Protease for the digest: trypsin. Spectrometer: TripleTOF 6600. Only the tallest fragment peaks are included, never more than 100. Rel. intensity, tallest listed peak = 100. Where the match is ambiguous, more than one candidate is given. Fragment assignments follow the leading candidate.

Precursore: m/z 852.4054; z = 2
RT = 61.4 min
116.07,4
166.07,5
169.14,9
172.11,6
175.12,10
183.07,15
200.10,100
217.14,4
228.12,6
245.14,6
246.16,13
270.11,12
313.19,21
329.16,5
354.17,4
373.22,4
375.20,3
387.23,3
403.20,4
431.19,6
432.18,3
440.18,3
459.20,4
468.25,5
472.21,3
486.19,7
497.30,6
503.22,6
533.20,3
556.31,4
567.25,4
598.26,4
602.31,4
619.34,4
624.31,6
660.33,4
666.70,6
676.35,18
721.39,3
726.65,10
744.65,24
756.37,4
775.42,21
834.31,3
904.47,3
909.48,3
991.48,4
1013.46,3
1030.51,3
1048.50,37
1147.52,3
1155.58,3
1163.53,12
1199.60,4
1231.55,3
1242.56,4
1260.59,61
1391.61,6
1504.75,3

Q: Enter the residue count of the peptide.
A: It contains 16 residues.

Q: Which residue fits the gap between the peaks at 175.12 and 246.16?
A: The step is 71.04; alanine (A) has residue mass 71.04 and matches it.

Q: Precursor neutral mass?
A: The expression (m/z − 1.00728) × 2 evaluates to 1702.796 Da.

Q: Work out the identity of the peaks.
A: 175.12 y1 +R; 246.16 y2 +A; 375.20 y3 +E; 676.35 y6 +GPF; 775.42 y7 +V; 991.48 y9 +SE; 1048.50 y10 +G; 1163.53 y11 +D; 1260.59 y12 +P; 1391.61 y13 +M; 200.10 b2 +AQ; 313.19 b3 +I; 1030.51 y10-H2O; 1242.56 y12-H2O; 183.07 b2-NH3; 172.11 a2

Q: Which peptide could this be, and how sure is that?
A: AQIMPDGSEVGPFEAR (0.99)

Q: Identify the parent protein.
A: Uncharacterized protein (Cgl2882, Q8NLQ7), residues 155 to 170.